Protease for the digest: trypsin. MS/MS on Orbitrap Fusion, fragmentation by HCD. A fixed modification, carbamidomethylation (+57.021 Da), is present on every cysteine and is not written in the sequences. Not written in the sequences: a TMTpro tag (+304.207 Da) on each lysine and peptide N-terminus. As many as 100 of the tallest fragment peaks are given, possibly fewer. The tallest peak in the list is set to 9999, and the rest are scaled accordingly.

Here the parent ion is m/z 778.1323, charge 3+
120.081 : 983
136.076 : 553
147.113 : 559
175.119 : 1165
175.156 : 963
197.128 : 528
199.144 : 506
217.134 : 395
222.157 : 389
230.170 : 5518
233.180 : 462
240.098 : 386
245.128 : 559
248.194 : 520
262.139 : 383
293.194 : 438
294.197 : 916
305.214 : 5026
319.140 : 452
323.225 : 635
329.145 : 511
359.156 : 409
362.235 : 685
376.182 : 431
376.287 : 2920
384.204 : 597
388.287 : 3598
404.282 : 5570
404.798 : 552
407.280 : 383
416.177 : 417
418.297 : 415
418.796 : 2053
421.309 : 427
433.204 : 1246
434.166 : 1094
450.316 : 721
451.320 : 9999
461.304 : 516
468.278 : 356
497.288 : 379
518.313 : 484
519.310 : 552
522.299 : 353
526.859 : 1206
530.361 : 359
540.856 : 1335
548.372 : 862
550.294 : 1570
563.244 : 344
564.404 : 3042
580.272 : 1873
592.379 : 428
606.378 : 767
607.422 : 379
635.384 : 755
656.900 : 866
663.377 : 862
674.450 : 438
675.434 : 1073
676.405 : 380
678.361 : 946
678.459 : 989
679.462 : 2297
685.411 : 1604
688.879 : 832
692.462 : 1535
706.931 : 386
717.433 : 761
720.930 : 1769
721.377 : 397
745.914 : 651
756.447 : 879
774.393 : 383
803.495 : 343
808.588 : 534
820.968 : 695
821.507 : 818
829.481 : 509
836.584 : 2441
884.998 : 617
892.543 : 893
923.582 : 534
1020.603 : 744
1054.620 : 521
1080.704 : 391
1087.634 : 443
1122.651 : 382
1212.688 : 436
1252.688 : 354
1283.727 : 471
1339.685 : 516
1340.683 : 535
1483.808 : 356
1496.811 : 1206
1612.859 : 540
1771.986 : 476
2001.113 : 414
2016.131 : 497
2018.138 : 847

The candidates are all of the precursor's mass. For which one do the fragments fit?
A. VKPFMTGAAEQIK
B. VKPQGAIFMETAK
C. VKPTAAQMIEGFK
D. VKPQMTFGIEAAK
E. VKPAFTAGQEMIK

Candidate A. Number of matched b and y ions: 20 for A, 5 for B, 5 for C, 7 for D and 7 for E.

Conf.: very high
What each peak is:
  120.081 imm(F)
  217.134 internal-PF-28
  245.128 internal-PF
  305.214 whole tag
  329.145 internal-AEQ
  376.287 a1
  404.282 b1
  418.796 b2^2+
  451.320 y1
  530.361 internal-KP
  540.856 b4^2+
  564.404 y2
  606.378 b5^2+
  656.900 b6^2+
  674.450 y3-18
  675.434 y3-17
  676.405 b7-18^2+
  685.411 b7^2+
  692.462 y3
  720.930 b8^2+
  756.447 b9^2+
  803.495 y4-18
  808.588 a2
  820.968 b10^2+
  821.507 y4
  836.584 b2
  884.998 b11^2+
  892.543 y5
  1020.603 y7
  1080.704 b4
  1252.688 y9
  1496.811 y11